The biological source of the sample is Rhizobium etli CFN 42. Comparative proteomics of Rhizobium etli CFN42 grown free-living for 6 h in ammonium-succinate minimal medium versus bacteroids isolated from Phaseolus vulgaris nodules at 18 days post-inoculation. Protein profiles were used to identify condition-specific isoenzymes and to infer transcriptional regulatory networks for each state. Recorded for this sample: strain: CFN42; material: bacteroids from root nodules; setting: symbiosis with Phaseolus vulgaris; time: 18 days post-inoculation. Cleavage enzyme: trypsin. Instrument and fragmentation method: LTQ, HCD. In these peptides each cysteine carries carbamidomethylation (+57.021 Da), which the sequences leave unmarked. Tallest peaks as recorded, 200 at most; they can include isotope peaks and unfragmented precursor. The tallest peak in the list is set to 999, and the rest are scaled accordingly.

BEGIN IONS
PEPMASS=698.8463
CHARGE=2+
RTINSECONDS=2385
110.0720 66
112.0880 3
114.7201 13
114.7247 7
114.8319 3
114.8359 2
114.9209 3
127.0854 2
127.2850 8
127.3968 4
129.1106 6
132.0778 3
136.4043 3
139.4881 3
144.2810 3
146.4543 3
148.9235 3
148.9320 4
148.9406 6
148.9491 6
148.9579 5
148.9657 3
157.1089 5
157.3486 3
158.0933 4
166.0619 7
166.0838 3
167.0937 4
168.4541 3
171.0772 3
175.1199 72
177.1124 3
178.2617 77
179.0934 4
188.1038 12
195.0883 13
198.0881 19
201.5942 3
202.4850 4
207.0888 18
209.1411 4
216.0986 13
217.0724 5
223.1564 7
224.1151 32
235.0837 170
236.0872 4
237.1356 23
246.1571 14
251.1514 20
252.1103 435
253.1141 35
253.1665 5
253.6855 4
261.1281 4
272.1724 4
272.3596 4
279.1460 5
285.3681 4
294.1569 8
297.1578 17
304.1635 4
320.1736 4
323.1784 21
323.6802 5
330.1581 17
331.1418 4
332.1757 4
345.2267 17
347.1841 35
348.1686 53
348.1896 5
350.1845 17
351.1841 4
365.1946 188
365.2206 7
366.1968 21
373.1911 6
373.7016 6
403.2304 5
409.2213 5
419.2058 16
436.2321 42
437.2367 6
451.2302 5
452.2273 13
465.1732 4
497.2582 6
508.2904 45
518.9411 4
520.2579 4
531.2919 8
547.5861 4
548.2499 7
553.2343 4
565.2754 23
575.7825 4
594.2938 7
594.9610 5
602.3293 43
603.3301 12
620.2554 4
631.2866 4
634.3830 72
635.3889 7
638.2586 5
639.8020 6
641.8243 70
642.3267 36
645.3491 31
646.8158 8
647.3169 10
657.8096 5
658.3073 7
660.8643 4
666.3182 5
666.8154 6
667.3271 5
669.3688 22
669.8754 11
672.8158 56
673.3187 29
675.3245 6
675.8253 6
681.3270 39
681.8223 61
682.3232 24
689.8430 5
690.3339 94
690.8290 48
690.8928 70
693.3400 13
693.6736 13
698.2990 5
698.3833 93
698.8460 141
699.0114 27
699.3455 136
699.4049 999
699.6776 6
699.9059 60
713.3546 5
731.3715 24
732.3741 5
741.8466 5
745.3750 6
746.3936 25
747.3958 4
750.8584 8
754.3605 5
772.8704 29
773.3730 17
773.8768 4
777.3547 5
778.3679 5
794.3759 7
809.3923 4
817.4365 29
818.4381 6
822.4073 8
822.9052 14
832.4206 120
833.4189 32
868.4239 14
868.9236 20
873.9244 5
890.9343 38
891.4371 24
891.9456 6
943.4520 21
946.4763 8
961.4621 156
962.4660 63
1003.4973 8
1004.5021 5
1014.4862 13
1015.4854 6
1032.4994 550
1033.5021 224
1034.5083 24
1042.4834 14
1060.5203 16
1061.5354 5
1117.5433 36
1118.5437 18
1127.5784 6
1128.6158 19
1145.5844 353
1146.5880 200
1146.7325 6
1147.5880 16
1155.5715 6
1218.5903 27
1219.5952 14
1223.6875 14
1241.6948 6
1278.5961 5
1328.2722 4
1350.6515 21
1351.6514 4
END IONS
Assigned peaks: Imm-H 110.0720, Imm-R-NH3 112.0880, y1-H2O 157.1089, y1-NH3 158.0933, y1 175.1199, internal HL-CO 223.1564, a2 224.1151, b2-NH3 235.0837, b2-NH3 iso1 236.0872, internal HL 251.1514, b2 252.1103, b2 iso1 253.1141, y2 304.1635, b3-H2O 347.1841, b3-NH3 348.1686, b3-H2O iso1 348.1896, b3 365.1946, b3 iso1 366.1968, y3 403.2304, b4-NH3 419.2058, b4 436.2321, b4 iso1 437.2367, internal HLAE 451.2302, y4 531.2919, b5-NH3 548.2499, b5 565.2754, y5 602.3293, y5 iso1 603.3301, y11²⁺ 641.8243, y11²⁺ iso1 642.3267, b6 666.3182, prec-H2O²⁺ 689.8430, prec-NH3²⁺ 690.3339, prec-NH3²⁺ iso1 690.8290, prec²⁺ 698.8460, prec²⁺ iso1 699.3455, y6-H2O 713.3546, y6 731.3715, y6 iso1 732.3741, b7-H2O 777.3547, y7 832.4206, y7 iso1 833.4189, y8-H2O 943.4520, y8 961.4621, y8 iso1 962.4660, y9-H2O 1014.4862, y9-H2O iso1 1015.4854, y9 1032.4994, y9 iso1 1033.5021, y9 iso2 1034.5083, y10-H2O 1127.5784, y10 1145.5844, y10 iso1 1146.5880, y10 iso2 1147.5880
Peptide call: NHLAETEAQVER
Est. probability: 0.99
Elemental formula: C57H93N19O22
Calculated mass: 1395.6743 Da
Error: +2.7 ppm
Organism: Rhizobium etli
Precursor neutral mass: 1395.678 Da